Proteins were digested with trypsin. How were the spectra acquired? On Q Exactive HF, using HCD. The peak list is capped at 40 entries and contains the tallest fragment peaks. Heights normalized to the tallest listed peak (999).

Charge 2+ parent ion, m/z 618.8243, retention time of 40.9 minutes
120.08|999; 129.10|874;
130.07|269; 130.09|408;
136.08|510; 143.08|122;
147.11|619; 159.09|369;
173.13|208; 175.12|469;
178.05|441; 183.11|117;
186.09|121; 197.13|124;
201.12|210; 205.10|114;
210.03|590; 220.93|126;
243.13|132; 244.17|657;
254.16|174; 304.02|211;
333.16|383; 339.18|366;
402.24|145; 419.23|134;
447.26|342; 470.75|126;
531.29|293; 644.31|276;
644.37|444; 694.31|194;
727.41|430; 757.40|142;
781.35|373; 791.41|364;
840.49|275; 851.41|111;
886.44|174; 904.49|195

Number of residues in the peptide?
10 amino acid residues.

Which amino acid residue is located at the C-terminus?
Arginine [R].

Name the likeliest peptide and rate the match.
FGQIM[Oxidation]IENLR [0.99]

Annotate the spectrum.
immonium F	120.08
y1	175.12
b2	205.10
b3	333.16
y3	402.24
y4	531.29
y5	644.37
y6-CH4SO	727.41
y6	791.41
y7-CH4SO	840.49
y7	904.49

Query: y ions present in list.
y1, y3, y4, y5, y6 and y7.

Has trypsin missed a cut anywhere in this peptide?
No site was missed.

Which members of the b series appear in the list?
b2 and b3.

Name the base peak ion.
Peak at m/z 120.08, assigned immonium F: the immonium ion of phenylalanine.